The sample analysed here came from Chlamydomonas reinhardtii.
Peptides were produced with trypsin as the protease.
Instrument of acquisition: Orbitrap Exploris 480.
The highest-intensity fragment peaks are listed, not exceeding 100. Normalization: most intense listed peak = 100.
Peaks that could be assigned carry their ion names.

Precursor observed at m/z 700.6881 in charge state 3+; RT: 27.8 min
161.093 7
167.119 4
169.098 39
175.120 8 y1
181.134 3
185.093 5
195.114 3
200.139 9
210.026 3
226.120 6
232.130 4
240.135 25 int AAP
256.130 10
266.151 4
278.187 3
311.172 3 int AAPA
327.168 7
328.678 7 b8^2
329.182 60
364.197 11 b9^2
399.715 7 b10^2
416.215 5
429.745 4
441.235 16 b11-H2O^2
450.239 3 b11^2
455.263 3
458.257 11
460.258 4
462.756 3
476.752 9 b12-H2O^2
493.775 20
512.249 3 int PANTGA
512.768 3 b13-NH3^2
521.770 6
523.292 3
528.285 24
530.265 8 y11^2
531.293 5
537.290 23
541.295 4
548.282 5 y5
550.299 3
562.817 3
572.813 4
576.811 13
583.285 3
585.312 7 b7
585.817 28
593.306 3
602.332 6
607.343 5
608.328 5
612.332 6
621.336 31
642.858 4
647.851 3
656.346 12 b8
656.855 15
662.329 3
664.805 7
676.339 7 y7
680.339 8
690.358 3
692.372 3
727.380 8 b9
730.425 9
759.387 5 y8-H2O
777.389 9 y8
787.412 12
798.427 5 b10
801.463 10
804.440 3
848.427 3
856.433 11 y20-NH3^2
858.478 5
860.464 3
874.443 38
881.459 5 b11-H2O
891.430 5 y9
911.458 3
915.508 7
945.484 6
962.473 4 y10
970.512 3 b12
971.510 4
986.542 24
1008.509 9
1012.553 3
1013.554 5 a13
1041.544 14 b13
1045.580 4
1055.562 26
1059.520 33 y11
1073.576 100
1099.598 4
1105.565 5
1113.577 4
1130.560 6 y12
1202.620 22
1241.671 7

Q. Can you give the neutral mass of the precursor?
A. It is 2099.042 Da, since (m/z − 1.00728) × 3 gives that value.

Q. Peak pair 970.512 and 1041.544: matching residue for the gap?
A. The spacing of 71.032 matches alanine (A), whose residue mass is 71.037.

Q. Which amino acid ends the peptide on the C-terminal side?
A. R (arginine).

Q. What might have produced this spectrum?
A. RGSAAAAAAATAAPANTGASASQR
Assignment confidence: firm, 99%

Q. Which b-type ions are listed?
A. b7, b8, b9, b10, b11, b12 and b13.

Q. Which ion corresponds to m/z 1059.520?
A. For m/z 1059.520, the assignment is y11: the last 11 residues (PANTGASASQR), charge 1+.

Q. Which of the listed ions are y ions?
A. y1, y5, y7, y8, y9, y10, y11 and y12.

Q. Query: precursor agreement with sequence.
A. The error is -2.1 ppm relative to the theoretical m/z of 700.6895.